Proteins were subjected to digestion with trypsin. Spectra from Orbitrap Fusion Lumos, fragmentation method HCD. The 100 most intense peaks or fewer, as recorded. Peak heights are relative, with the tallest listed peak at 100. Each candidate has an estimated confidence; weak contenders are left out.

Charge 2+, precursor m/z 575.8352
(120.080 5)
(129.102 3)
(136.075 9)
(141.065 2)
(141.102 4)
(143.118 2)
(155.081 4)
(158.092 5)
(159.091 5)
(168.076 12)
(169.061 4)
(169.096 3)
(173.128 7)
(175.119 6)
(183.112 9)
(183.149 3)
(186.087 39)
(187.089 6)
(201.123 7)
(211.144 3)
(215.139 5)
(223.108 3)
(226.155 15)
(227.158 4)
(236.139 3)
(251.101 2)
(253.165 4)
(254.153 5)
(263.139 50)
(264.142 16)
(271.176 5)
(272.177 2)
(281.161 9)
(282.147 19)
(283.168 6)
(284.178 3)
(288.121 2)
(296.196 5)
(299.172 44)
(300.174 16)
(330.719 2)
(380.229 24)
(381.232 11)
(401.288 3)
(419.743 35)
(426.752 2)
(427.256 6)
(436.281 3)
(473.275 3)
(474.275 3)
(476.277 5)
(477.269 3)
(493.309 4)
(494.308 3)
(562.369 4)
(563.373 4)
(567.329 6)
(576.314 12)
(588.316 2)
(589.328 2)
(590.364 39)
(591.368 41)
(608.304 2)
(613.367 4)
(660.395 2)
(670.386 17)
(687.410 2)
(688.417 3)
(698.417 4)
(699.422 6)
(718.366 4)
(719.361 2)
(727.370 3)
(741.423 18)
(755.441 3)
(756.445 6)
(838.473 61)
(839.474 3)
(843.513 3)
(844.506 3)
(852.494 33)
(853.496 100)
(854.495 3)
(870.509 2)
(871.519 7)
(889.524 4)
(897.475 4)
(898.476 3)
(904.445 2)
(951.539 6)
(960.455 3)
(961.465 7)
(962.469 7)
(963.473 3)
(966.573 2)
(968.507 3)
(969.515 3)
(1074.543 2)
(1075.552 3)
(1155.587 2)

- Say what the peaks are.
  263.139: y2
473.275: y4
698.417: y6
755.441: y7
852.494: y8
426.752: y8^2
186.087: b2
299.172: b3
168.076: b2-H2O
169.061: b2-NH3
281.161: b3-H2O
282.147: b3-NH3
870.509: b9-H2O
158.092: a2
271.176: a3
567.329: precursor-NH3^2
380.229: int PGPK
590.364: int PGPKPL
120.080: immonium F
187.089: b2 iso1
264.142: y2 iso1
300.174: b3 iso1
381.232: int PGPK iso1

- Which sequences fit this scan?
  QGIPGPKPLPF - 99%

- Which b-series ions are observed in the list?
  b2 and b3.

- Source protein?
  Cytochrome P450 3A11 (Cyp3a11, Q64459), residues 36 to 46; number of other genes with the same peptide: 3.

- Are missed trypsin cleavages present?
  No, none.

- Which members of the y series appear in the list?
  y2, y4, y6, y7 and y8.